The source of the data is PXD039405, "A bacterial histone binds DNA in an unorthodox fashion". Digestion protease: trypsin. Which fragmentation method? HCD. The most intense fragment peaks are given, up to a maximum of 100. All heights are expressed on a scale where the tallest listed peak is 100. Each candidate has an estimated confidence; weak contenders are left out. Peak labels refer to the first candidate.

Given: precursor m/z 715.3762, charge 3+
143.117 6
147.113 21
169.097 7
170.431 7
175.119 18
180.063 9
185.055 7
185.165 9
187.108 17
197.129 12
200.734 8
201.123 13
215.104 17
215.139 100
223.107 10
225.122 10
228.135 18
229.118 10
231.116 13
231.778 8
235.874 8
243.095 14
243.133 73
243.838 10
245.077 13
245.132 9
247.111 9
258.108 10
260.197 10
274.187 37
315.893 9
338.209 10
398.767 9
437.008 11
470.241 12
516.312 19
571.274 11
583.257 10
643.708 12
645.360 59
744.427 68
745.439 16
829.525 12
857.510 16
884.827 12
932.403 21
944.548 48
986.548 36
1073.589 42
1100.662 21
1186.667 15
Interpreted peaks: 175.119: y1 +R | 274.187: y2 +V | 516.312: y4 +LE | 645.360: y5 +E | 744.427: y6 +V | 857.510: y7 +L | 986.548: y8 +E | 215.104: b2 +VD | 932.403: b8 | 571.274: b10-NH3(2+) | 187.108: a2
Shortlist:
* VDMVDDKELLELVELEVR 99%
Modifications: none
Formula: C93H158N22O33S
Calculated monoisotopic mass: 2143.1082 Da
Mass error: -0.7 ppm
Intensity explained: 32%
Bonds covered: 9 of 17
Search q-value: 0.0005
Protein match: Elongation factor Tu (tuf, Q6MJ00)
Protein positions: 138-155
Measured neutral mass: 2143.107 Da